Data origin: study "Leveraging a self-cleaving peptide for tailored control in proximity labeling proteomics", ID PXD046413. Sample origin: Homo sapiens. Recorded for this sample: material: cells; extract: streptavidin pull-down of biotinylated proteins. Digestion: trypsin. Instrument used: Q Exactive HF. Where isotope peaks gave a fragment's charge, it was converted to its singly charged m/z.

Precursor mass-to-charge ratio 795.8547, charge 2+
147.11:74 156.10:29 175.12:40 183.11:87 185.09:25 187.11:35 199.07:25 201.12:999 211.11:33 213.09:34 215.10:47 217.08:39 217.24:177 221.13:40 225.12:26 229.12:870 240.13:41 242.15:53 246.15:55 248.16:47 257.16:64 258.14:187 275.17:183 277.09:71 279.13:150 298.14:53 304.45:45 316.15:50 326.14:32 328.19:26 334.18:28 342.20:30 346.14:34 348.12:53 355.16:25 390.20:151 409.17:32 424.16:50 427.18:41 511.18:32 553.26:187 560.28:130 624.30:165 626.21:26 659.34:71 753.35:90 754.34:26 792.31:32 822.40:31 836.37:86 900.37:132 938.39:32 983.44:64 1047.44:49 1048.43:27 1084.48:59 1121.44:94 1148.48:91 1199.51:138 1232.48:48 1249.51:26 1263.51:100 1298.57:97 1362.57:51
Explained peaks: 147.11 [y1 +K]; 275.17 [y2 +Q]; 390.20 [y3 +D]; 553.26 [y4 +Y]; 624.30 [y5 +A]; 753.35 [y6 +E]; 900.37 [y7 +M(+15.99)]; 1047.44 [y8 +F]; 1148.48 [y9 +T]; 1263.51 [y10 +D]; 1362.57 [y11 +V]; 229.12 [b2 +VE]; 328.19 [b3 +V]; 257.16 [y2-H2O]; 258.14 [y2-NH3]; 211.11 [b2-H2O]; 201.12 [a2]; 187.11 [int VD-CO]; 199.07 [int DT-H2O]; 215.10 [int VD]; 217.08 [int DT]; 277.09 [int M(+15.99)E]; 298.14 [int VDT-H2O]; 316.15 [int VDT]; 348.12 [int M(+15.99)EA]; 424.16 [int FM(+15.99)E]; 511.18 [int DTFM(+15.99)]
Peptide: VEVDTFM(+15.99)EAYDQK
Confidence in the match: 99%
Alternatives: none close
PTMs: oxidation on M7 | Elemental formula: C69H103N15O26S | Calculated mass: 1589.6919 Da | Error: +1.8 ppm | Explained intensity: 65% | Bond coverage: 11 of 12 | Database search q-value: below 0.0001